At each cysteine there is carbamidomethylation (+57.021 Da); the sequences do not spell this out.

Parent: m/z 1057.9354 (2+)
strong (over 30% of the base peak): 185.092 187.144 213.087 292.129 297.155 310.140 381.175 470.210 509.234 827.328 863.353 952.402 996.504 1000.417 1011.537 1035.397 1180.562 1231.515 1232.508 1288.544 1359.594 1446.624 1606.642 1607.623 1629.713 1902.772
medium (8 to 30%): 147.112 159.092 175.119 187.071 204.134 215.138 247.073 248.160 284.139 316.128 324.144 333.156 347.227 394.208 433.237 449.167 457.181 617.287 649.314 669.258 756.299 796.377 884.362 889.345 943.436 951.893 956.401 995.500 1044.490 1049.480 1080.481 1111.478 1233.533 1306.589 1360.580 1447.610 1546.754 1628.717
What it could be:
- DPPAQCSAGPVGDDMFHWQ, 0.99
Mods: only the fixed ones | Formula: C91H127N25O30S2 | Monoisotopic mass: 2113.8622 Da | Mass error: -2.8 ppm | Intensity explained: 57% | Precursor neutral mass: 2113.856 Da | Order taken from the database: P10-V11, G12-D13, D14-M15, W18-Q19
Ions assigned: y11 at 1288.54, y8 at 1035.40, a2 at 185.09, b3 at 310.14, y3 at 470.21, y10 iso1 at 1232.51, y10 at 1231.52, y18++ at 1000.42, b5 at 509.23, b8 at 827.33, b2 at 213.09, b4 at 381.18, b3-H2O at 292.13, y13 at 1446.62, y6 at 863.35, y12 at 1359.59, y17 at 1902.77, internal PAQ at 297.16, y14 at 1606.64, internal PPAQ at 394.21, y2 at 333.16, b6 at 669.26, b9 at 884.36, y4 at 617.29, internal HW at 324.14, b11 at 1080.48, y17++ at 951.89, b7 at 756.30, internal DM at 247.07, immonium W at 159.09, y2-NH3 at 316.13

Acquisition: This sample is of Homo sapiens origin. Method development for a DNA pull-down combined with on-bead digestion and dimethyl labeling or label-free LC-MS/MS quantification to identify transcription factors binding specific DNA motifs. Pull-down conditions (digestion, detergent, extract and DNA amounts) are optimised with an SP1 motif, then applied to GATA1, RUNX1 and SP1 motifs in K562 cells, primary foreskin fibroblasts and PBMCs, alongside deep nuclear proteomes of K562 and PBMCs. Experimental condition: strain: K562; treatment: none (nuclear proteome); extract: nuclear extract, FASP digest; method: label-free, SAX fractionation; fraction: SAX pH 3. MS2 fragmentation method: HCD.